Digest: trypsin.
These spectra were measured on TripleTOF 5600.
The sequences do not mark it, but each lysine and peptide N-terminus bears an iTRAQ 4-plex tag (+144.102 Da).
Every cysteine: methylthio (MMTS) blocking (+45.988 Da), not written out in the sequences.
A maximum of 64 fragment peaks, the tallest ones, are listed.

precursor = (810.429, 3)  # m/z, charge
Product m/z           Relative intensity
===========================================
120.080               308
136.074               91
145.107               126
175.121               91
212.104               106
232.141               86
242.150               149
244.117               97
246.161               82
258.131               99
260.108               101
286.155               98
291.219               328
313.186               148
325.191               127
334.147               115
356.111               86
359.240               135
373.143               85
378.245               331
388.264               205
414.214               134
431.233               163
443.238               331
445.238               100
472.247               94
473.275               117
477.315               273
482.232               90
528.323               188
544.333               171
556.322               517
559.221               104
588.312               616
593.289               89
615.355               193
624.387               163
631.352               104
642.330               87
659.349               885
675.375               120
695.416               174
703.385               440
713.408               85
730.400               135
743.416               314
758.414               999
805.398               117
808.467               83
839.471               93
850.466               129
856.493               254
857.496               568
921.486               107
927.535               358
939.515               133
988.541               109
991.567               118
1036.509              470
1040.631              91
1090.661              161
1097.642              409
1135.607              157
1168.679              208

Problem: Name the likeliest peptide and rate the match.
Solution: {"TLNDAVVM[Oxidation]QEAGLAIQALQQR": "confident, 99%"}

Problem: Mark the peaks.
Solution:
175.121 → y1+
431.233 → y3+
615.355 → y5+
743.416 → y6+
856.493 → y7+
927.535 → y8+
1040.631 → y9+
1097.642 → y10+
1168.679 → y11+
921.486 → y17++
246.161 → b1+
359.240 → b2+
473.275 → b3+
588.312 → b4+
659.349 → b5+
758.414 → b6+
857.496 → b7+
286.155 → y2-NH3+
414.214 → y3-NH3+
642.330 → b5-NH3+
839.471 → b7-H2O+
631.352 → a5+
242.150 → IQ internal
313.186 → AIQ internal

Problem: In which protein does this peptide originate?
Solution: Dienelactone hydrolase family protein (DN052_14775, A0A2W1JZP9), residues 83 to 103.